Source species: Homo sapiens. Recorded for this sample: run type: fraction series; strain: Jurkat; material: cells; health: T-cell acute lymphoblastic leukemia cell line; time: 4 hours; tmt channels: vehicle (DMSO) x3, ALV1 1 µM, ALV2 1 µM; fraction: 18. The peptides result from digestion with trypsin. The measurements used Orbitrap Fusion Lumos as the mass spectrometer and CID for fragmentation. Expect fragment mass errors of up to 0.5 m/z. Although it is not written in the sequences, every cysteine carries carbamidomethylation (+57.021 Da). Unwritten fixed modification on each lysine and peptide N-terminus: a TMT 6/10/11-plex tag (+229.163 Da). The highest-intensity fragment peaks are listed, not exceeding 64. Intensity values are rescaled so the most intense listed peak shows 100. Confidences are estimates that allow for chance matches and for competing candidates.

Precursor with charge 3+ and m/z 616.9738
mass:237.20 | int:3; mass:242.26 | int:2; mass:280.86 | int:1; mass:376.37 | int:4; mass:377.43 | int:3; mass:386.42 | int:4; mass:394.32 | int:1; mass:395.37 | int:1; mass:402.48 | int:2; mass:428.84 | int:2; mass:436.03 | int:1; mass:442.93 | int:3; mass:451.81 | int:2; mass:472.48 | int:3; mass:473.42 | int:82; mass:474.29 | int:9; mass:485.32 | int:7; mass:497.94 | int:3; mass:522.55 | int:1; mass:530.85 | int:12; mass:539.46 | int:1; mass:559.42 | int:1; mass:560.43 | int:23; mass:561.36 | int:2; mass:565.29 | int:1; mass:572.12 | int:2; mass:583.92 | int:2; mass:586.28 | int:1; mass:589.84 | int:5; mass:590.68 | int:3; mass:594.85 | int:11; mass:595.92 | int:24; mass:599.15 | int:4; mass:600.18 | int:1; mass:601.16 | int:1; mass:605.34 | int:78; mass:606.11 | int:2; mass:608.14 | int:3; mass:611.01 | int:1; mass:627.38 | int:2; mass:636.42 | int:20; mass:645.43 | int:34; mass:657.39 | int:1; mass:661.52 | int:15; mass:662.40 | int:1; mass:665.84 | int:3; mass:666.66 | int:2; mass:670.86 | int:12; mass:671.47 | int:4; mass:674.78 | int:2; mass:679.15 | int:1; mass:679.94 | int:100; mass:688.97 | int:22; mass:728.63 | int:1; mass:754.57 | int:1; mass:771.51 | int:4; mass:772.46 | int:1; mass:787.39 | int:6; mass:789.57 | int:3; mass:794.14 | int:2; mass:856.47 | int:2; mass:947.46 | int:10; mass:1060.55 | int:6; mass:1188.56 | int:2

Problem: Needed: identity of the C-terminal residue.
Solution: Lysine (K).

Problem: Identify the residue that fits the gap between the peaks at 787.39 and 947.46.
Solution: The interval measures 160.07 and matches cysteine (C) with carbamidomethylation, residue mass 160.03.

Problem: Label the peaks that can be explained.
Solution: y1 (376.37), y2 (473.42), y2 2+ (237.20), y3 (560.43), y4 (661.52), y5 (789.57), b4 (787.39), b5 (947.46), b6 (1060.55), b6 2+ (530.85), b7 (1188.56), b7 2+ (594.85), b8 2+ (645.43), b9 2+ (688.97), y5-H2O (771.51), y5-H2O 2+ (386.42), y6-H2O 2+ (442.93), b8-H2O 2+ (636.42), b9-H2O 2+ (679.94), y3 iso1 (561.36), y4 iso1 (662.40), y5-H2O iso1 (772.46)

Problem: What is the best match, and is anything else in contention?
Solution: M[Oxidation]CSYCLQTSPK, very strong

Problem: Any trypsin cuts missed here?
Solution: Missed cleavages: none.

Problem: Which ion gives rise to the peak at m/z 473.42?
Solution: m/z: 473.42 | Ion: y2 | Description: the last 2 residues (PK), charge 1+